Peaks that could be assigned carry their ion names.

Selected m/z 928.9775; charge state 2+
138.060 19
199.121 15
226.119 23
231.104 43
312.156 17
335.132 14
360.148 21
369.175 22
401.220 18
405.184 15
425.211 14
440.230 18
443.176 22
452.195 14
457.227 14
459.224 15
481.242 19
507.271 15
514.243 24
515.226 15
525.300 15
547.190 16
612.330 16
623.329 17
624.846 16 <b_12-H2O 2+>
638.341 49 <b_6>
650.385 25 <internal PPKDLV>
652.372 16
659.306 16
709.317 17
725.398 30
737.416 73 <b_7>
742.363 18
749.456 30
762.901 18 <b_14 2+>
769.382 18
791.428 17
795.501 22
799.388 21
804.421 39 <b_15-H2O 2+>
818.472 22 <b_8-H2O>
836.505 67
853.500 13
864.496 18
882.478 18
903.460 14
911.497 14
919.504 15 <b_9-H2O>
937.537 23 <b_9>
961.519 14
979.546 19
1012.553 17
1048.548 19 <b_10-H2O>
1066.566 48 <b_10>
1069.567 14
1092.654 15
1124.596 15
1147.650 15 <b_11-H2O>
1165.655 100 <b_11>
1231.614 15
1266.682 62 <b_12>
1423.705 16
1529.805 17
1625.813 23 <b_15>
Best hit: SPPKDLVVTEVTEETVN - secure, 99%
Mods: none
Molecular formula: C80H133N19O31
Theoretical neutral mass: 1855.9415 Da
Share of listed intensity explained: 37%
Bond coverage: 8 of 16
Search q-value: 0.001
Protein: Tenascin (TNC, P24821)
Location: 624-640
Protein's organism: Homo sapiens

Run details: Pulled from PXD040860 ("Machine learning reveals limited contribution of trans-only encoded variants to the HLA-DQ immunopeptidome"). The sample originates from Homo sapiens. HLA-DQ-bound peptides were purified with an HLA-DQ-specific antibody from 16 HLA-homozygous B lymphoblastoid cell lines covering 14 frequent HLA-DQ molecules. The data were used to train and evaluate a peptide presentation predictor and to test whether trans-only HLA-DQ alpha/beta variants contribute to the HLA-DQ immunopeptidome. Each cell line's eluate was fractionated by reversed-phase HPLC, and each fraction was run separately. Conditions of this sample: run type: fraction series; strain: IHW09052; material: HLA-homozygous B lymphoblastoid cells; medium: RPMI with 15% fetal bovine serum and sodium pyruvate; extract: HLA-DQ-bound peptides (SPVL3 antibody affinity eluate); fraction: RP-HPLC fraction 21. The analysis was done without digesting the sample with a protease. MS instrument: TripleTOF 5600.